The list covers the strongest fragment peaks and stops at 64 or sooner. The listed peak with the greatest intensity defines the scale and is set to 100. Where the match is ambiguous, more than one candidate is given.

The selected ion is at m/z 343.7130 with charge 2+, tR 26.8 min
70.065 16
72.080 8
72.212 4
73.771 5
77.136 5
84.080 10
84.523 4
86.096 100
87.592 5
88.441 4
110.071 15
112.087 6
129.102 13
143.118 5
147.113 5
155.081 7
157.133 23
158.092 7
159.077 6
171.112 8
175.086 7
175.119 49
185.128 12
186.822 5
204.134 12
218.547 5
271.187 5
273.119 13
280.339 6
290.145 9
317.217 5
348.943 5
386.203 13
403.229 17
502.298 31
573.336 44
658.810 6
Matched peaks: {"y1 +K": 147.113, "y2 +G": 204.134, "y3 +I": 317.217, "y5 +NA": 502.298, "y6 +A": 573.336, "b2 +LA": 185.128, "y1-H2O": 129.102, "a2": 157.133, "int. IG-CO": 143.118, "int. IG": 171.112, "immonium K-NH3": 84.080, "immonium L/I": 86.096}
Possible sequences:
1. LANAIGK (secure)
Mods: none
Molecular formula: C30H55N9O9
Calculated monoisotopic mass: 685.4123 Da
Share of listed intensity explained: 54%
Cleavages seen: 5 of 6
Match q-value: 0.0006
Order not fixed by the main ion series: N3-A4

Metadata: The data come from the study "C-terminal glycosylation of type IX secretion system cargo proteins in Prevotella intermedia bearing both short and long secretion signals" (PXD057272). Sample from Prevotella intermedia ATCC 25611 = DSM 20706. Conditions of this sample: strain: ATCC 25611; medium: brain-heart infusion and tryptic soy broth with hemin, vitamin K and cysteine; time: 24 h growth. The protein sample was treated with trypsin for digestion. For these measurements the instrument was Orbitrap Fusion Lumos.